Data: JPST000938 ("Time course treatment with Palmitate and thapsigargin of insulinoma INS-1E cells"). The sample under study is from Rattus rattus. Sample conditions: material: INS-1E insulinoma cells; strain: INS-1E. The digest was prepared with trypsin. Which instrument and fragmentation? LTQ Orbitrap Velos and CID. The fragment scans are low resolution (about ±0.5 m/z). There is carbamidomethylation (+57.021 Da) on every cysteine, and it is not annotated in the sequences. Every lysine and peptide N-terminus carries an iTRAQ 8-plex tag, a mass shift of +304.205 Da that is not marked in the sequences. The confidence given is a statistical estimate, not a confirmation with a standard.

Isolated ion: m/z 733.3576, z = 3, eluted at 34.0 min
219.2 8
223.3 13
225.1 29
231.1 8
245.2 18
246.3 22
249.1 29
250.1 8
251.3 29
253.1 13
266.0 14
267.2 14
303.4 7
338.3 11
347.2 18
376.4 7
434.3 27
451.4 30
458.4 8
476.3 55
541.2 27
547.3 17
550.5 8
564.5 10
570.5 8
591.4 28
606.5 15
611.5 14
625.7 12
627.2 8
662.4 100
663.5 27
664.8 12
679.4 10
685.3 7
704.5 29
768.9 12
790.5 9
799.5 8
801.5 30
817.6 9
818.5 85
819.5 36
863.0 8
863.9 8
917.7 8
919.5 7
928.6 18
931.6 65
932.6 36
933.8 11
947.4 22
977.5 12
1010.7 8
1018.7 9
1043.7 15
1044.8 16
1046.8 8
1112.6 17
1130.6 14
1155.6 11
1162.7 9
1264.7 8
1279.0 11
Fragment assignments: 246.3 is y2, 347.2 is y3, 476.3 is y4, 591.4 is y5, 704.5 is y6, 818.5 is y7, 931.6 is y8, 1155.6 is y10, 768.9 is y13++, 434.3 is b1, 547.3 is b2, 662.4 is b3, 799.5 is b4, 928.6 is b5, 1043.7 is b6, 1130.6 is b7, 801.5 is y7-NH3, 817.6 is y14-H2O++, 1112.6 is b7-H2O, 917.7 is b13-H2O++, 663.5 is b3 M+1, 819.5 is y7 M+1, 932.6 is y8 M+1
Best match: ELDHEDSHLNLDETAR
Estimated probability: 99%
Modified residues: only the fixed ones; Chemical formula: C84[13C]7H144N27[15N]O35; Monoisotopic mass: 2197.0554 Da; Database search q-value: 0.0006; Protein: Bromodomain-containing protein 9 (Brd9, D4ACF5); Position in protein: 678-693; Residues whose order the peaks leave open: A15-R16